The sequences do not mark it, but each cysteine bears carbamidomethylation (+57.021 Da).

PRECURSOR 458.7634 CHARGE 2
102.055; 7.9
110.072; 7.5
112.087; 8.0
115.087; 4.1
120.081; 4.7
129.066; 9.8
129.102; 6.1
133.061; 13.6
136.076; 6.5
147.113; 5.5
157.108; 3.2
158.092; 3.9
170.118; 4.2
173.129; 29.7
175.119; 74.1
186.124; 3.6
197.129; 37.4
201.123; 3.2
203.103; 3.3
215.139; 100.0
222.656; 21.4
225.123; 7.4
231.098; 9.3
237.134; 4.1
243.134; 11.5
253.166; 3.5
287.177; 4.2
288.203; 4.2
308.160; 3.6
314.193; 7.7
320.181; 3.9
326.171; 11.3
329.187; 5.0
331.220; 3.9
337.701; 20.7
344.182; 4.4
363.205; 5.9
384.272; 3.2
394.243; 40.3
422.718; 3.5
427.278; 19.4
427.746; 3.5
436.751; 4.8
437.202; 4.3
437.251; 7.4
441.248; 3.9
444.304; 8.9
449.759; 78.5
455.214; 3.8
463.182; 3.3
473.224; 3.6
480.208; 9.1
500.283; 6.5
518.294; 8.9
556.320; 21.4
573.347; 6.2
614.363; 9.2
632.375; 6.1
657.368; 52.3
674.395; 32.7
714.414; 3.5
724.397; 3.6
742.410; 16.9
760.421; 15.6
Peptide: EITERLR
Confidence in the match: 50%
Close rivals: EITERIR - 50%
Peak assignments (first sequence):
ion	m/z
a1	102.055
imm(R-NH3)	112.087
y1-H2O	157.108
y1-NH3	158.092
y1	175.119
TE-CO internal	203.103
a2	215.139
b2-H2O	225.123
TE internal	231.098
b2	243.134
y4^2	287.177
y2	288.203
b3-H2O	326.171
y5-NH3^2	329.187
y5^2	337.701
b3	344.182
y6^2	394.243
y3-NH3	427.278
y3	444.304
precursor-H2O^2	449.759
b4-H2O	455.214
b4	473.224
ITER internal	500.283
y4-NH3	556.320
y4	573.347
y5-NH3	657.368
y5	674.395
a6	714.414
b6-H2O	724.397
b6	742.410

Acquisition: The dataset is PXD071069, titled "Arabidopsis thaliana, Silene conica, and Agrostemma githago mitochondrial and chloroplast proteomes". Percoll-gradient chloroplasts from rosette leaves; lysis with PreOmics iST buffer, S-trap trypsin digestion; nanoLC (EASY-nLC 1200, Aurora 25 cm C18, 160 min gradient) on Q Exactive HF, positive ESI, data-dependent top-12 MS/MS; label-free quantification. Sample conditions: organism: Arabidopsis thaliana; strain: Col-0; material: purified chloroplasts from rosette leaves; time: about 9 weeks after sowing; medium: potting mix, short day (10 h light); extract: PreOmics iST lysis, S-trap tryptic digest. Protein digestion was performed with trypsin. MS instrument: Q Exactive HF | fragmentation: HCD.